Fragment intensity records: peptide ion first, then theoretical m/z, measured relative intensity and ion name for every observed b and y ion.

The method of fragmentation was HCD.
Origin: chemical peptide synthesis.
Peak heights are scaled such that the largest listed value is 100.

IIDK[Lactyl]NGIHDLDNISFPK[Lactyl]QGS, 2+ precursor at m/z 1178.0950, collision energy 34
588.299 <100> = y5
1420.707 <30> = b12
1078.553 <23> = b9
1533.791 <23> = b13
1306.664 <17> = b11
491.246 <16> = y4
963.526 <14> = b8
1191.637 <13> = b10
291.130 <13> = y3
735.367 <11> = y6
1767.891 <10> = b15
1620.823 <9> = b14
713.383 <6> = b6
767.399 <5> = b13^2
227.175 <4> = b2
106.050 <2> = y1

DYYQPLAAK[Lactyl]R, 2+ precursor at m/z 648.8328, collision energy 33
727.446 <100> = y6
279.098 <21> = b2
855.505 <12> = y7
175.119 <10> = y1
517.309 <9> = y4
1018.568 <7> = y8
446.272 <6> = y3
364.227 <6> = y6^2
630.393 <5> = y5
442.161 <4> = b3
375.235 <3> = y2
570.219 <1> = b4

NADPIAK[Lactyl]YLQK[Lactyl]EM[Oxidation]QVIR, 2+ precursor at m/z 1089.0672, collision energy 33
175.119 <100> = y1
1395.730 <78> = y10
398.167 <66> = b4
1666.883 <50> = y12
582.288 <49> = b6
186.087 <49> = b2
288.203 <47> = y2
991.524 <45> = y7
791.408 <41> = y6
1232.667 <40> = y9
1595.846 <38> = y11
515.330 <30> = y4